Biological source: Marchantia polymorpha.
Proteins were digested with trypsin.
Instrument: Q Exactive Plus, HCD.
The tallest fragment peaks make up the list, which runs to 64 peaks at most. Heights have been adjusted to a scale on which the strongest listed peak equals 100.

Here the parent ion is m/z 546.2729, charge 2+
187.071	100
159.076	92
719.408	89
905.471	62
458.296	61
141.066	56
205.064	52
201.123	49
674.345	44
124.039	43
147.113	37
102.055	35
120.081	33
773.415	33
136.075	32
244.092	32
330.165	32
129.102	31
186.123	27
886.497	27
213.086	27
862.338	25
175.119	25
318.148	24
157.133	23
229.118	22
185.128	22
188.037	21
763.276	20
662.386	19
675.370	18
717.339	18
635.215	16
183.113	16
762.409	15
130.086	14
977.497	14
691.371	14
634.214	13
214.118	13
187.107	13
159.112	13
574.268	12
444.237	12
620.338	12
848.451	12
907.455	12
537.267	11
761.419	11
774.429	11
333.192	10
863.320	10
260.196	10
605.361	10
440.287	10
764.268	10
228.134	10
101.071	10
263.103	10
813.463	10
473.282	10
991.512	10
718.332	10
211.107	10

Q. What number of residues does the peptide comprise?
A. Length: 11 residues.

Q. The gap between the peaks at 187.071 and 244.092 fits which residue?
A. The gap equals 57.021 and corresponds to glycine (G), which has a residue mass of 57.021.

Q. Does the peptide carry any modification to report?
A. No, none to report.

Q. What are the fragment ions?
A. {"147.113": "y1+", "260.196": "y2+", "458.296": "y4+", "605.361": "y5+", "662.386": "y6+", "719.408": "y7+", "848.451": "y8+", "905.471": "y9+", "187.071": "b2+", "244.092": "b3+", "129.102": "y1-H2O+", "130.086": "y1-NH3+", "440.287": "y4-H2O+", "444.237": "y9-H2O++", "159.076": "a2+", "537.267": "parent-H2O++", "102.055": "imm(E)", "120.081": "imm(F)"}

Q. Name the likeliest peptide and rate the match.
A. GEGEGGFPTIK
Reliability: 0.99